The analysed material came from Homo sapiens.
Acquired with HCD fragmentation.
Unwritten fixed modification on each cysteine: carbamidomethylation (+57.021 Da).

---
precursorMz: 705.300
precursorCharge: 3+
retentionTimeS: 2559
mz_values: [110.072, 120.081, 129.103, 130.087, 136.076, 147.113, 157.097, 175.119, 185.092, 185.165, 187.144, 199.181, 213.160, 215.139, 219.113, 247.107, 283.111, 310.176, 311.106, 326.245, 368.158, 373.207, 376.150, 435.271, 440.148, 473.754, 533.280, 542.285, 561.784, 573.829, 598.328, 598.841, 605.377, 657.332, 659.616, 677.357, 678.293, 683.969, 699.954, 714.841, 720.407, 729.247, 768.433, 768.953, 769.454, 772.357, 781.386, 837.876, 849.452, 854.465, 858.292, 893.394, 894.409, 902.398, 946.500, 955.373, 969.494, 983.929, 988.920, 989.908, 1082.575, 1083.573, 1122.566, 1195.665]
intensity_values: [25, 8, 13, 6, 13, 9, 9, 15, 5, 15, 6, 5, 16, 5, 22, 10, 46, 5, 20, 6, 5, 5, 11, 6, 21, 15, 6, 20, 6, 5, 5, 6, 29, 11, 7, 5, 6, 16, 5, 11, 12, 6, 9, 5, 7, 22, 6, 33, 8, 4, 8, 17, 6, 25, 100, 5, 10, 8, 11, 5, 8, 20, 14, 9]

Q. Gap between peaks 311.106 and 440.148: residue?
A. It works out to 129.042, which fits glutamate (E) (residue mass 129.043).

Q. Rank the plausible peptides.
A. M(+15.99)YEMDDTEHPEDGIFIR
Estimated confidence: almost certain
Other contenders: none in contention

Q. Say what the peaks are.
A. 175.119 -> y1 +R, 435.271 -> y3 +FI, 605.377 -> y5 +GI, 720.407 -> y6 +D, 849.452 -> y7 +E, 946.500 -> y8 +P, 473.754 -> y8 2+, 542.285 -> y9 2+ +H, 657.332 -> y11 2+ +TE, 714.841 -> y12 2+ +D, 772.357 -> y13 2+ +D, 837.876 -> y14 2+ +M, 902.398 -> y15 2+ +E, 983.929 -> y16 2+ +Y, 311.106 -> b2 +M(+15.99)Y, 440.148 -> b3 +E, 533.280 -> y9-H2O 2+, 893.394 -> y15-H2O 2+, 247.107 -> b2-CH4SO, 376.150 -> b3-CH4SO, 283.111 -> a2, 683.969 -> p-CH4SO 3+, 368.158 -> TEH internal, 110.072 -> immonium H, 120.081 -> immonium F, 136.076 -> immonium Y

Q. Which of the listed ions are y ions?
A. y1, y3, y5, y6, y7, y8, y9, y11, y12, y13, y14, y15 and y16.

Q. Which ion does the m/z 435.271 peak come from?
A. It is y3 at m/z 435.271: the last 3 residues (FIR), charge 1+.

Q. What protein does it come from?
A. Mitotic checkpoint protein BUB3 (BUB3, O43684), residues 298 to 314.

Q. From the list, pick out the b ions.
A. b2 and b3.